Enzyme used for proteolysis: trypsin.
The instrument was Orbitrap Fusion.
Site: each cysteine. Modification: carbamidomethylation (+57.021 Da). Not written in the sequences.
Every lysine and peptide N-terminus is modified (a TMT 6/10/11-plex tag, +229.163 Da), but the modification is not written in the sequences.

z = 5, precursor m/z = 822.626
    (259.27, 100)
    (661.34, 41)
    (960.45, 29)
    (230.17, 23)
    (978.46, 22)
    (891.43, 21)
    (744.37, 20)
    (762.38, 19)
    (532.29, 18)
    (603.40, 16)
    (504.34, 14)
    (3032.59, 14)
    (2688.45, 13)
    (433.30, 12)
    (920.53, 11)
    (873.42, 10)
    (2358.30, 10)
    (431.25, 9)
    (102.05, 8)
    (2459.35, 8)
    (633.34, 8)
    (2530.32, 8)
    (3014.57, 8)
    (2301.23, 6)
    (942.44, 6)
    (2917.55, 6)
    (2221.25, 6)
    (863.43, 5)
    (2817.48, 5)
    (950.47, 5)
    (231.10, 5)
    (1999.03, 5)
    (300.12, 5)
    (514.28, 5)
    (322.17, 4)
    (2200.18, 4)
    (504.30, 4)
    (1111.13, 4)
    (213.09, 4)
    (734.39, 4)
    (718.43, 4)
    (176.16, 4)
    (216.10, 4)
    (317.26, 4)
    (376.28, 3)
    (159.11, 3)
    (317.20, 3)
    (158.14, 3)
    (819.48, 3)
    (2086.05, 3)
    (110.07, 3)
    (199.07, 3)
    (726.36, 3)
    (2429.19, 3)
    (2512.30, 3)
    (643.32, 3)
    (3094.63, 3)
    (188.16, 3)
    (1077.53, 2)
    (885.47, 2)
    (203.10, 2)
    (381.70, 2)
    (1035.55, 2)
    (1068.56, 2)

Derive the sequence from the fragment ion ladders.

Charge 5+ and m/z 822.626 put the neutral mass of the precursor at 4108.094 Da.

Series: y; read from: C-terminus; start: water plus a proton (19.018):
y1 376.28: +357.26 = K(+229.16)
y2 433.30: +57.02 = G
y3 504.34: +71.04 = A
y4 603.40: +99.06 = V
y5 718.43: +115.03 = D
y6 819.48: +101.05 = T
y7 920.53: +101.05 = T
y8 1035.55: +115.02 = D
y 2221.25: +1185.70 = a gap that this step does not resolve
y 2358.30: +137.05 = H
y 2459.35: +101.05 = T
y 2688.45: +229.10 = a mass that would fit Q + T
y 2817.48: +129.03 = E
y 3032.59: +215.11 = a mass that would fit N + T, or Q + S
Subtracting the last y ion from MH+: 1076.51 = a gap that this step does not resolve

The b ions, taken from the N-terminus, build up from a proton (1.007):
b1 317.20: +316.19 = S with the terminal +229.16
b2 431.25: +114.05 = N
b3 532.29: +101.04 = T
b4 661.34: +129.05 = E
b5 762.38: +101.04 = T
b6 891.43: +129.05 = E
b7 978.46: +87.03 = S
b8 1077.53: +99.07 = V

Combined: SNTETESV{215.11}E{229.10}TH{1185.70}DTTDVAGK. These steps give only the mass of each gap.

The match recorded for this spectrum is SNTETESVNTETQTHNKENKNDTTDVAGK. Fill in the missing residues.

215.11 = NT (calculated 215.091)
229.10 = TQ (calculated 229.106)
1185.70 = NK(+229.16)ENK(+229.16)N (calculated 1185.687)
Peptide mass: 4108.097 Da (calculated).

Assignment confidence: 99%
Identified fragments:
  376.28 y1
  433.30 y2
  504.34 y3
  603.40 y4
  718.43 y5
  819.48 y6
  920.53 y7
  1035.55 y8
  2221.25 y14
  1111.13 y14++
  2358.30 y15
  2459.35 y16
  2688.45 y18
  2817.48 y19
  3032.59 y21
  317.20 b1
  431.25 b2
  532.29 b3
  661.34 b4
  762.38 b5
  891.43 b6
  978.46 b7
  1077.53 b8
  3014.57 y21-H2O
  514.28 b3-H2O
  643.32 b4-H2O
  744.37 b5-H2O
  873.42 b6-H2O
  960.45 b7-H2O
  504.30 a3
  633.34 a4
  734.39 a5
  863.43 a6
  950.47 a7
  203.10 internal TT
  213.09 internal TE-H2O
  216.10 internal NT
  231.10 internal TE
  102.05 imm. E
  110.07 imm. H
  230.17 intact tag